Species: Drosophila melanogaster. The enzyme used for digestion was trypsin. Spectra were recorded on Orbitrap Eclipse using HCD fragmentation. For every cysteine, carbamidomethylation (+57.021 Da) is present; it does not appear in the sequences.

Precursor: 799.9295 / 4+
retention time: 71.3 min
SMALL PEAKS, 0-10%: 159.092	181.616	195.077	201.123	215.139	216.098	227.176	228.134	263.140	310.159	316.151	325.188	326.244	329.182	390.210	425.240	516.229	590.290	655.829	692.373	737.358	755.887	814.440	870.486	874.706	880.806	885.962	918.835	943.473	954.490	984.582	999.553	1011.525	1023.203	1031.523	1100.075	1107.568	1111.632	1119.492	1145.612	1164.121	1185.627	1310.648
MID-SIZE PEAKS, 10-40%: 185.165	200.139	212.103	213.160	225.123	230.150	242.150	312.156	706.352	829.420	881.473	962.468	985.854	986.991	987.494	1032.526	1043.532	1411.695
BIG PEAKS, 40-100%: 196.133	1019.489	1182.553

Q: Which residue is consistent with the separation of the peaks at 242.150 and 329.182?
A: Difference 87.032, in line with serine (S) (residue mass 87.032).

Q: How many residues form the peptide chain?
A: 28 residues in total.

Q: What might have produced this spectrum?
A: {"LQSDIAELKIISDIFVTKYGPQFAEQSR": 0.99}

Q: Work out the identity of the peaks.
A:
ion	m/z
IS internal	201.123
QS internal	216.098
b2-NH3	225.123
II internal	227.176
TK internal	230.150
b2	242.150
b3-NH3	312.156
SDI internal	316.151
b3	329.182
y3	390.210
y5	590.290
y11²⁺	655.829
y12²⁺	706.352
y6	737.358
y13²⁺	755.887
y14²⁺	829.420
y23³⁺	880.806
y15²⁺	885.962
y16²⁺	943.473
y8	962.468
y26³⁺	985.854
y17²⁺	986.991
y17²⁺+i	987.494
b18-NH3²⁺	999.553
y9	1019.489
y18²⁺	1043.532
y19²⁺	1100.075
b10	1111.632
y20²⁺	1164.121
y10	1182.553
y11	1310.648
y12	1411.695